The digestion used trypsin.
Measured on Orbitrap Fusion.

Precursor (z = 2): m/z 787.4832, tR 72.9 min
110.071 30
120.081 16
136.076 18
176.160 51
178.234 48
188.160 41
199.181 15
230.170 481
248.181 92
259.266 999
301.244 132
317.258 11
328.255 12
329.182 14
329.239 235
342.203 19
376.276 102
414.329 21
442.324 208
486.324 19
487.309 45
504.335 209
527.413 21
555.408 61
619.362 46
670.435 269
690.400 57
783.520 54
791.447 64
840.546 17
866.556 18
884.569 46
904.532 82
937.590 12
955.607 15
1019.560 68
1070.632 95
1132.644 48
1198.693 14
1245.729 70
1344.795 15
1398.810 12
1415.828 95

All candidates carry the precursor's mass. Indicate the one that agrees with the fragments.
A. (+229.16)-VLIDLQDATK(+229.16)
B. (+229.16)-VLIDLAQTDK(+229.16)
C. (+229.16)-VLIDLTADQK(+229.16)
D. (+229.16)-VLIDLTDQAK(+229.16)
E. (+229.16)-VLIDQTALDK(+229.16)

C

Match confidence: 99%
Ion assignments: 230.170 = whole tag, 301.244 = a1, 329.239 = b1, 342.203 = LID internal, 376.276 = y1, 414.329 = a2, 442.324 = b2, 486.324 = y2-H2O, 487.309 = y2-NH3, 504.335 = y2, 527.413 = a3, 555.408 = b3, 619.362 = y3, 670.435 = b4, 690.400 = y4, 783.520 = b5, 791.447 = y5, 866.556 = b6-H2O, 884.569 = b6, 904.532 = y6, 937.590 = b7-H2O, 955.607 = b7, 1019.560 = y7, 1070.632 = b8, 1132.644 = y8, 1198.693 = b9, 1245.729 = y9